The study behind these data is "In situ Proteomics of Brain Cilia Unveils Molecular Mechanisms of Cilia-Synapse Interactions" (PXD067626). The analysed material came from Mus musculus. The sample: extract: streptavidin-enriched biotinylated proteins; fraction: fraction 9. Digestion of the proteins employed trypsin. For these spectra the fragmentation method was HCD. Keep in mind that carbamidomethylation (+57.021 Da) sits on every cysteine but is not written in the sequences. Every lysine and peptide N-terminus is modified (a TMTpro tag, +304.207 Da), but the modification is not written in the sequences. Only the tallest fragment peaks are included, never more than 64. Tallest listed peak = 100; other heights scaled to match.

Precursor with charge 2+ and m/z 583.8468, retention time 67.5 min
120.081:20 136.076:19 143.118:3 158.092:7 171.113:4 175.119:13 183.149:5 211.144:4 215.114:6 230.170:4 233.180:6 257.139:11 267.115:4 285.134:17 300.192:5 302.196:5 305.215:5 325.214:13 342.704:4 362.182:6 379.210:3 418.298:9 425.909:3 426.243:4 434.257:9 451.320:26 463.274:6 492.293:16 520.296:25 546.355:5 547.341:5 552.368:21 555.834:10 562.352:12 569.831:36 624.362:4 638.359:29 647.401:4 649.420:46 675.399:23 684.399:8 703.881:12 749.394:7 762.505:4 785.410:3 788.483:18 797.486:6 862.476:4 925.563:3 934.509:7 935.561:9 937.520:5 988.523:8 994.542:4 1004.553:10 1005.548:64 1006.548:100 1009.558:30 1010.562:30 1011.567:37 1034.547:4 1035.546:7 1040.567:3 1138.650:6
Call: LQELFGR
Confidence: about even, 50%
Alternatives: LQEIFGR [about even, 50%]
These differ only by I and L, which have the same mass.
Precursor neutral mass: 1165.679 Da
Identified fragments, taking the likeliest candidate: 120.081 = imm(F); 158.092 = y1-NH3; 175.119 = y1; 215.114 = y2-NH3; 305.215 = intact tag; 362.182 = y3-NH3; 379.210 = y3; 418.298 = b1; 492.293 = y4; 546.355 = b2; 647.401 = a3; 675.399 = b3; 749.394 = y6; 788.483 = b4